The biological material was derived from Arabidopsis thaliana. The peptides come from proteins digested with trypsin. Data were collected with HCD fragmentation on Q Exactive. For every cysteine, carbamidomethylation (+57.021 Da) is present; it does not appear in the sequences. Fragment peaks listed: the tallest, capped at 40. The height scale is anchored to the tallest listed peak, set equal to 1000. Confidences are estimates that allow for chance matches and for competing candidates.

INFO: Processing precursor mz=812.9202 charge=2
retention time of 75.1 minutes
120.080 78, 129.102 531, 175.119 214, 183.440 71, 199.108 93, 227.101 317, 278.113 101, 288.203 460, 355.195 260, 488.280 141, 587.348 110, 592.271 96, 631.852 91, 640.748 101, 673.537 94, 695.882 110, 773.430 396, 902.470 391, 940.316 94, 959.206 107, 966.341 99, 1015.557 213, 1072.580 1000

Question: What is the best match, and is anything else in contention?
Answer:
  [Gln->pyro-Glu]-QSPEKGLEWVAEIR | 99%

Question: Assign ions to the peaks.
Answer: [(1072.580, "y9+"), (288.203, "y2+"), (773.430, "y6+"), (902.470, "y7+"), (227.101, "internal-PE"), (355.195, "internal-PEK"), (175.119, "y1+"), (1015.557, "y8+"), (488.280, "y4+"), (587.348, "y5+"), (278.113, "b3-H2O+"), (592.271, "b6-H2O+"), (199.108, "internal-PE-CO")]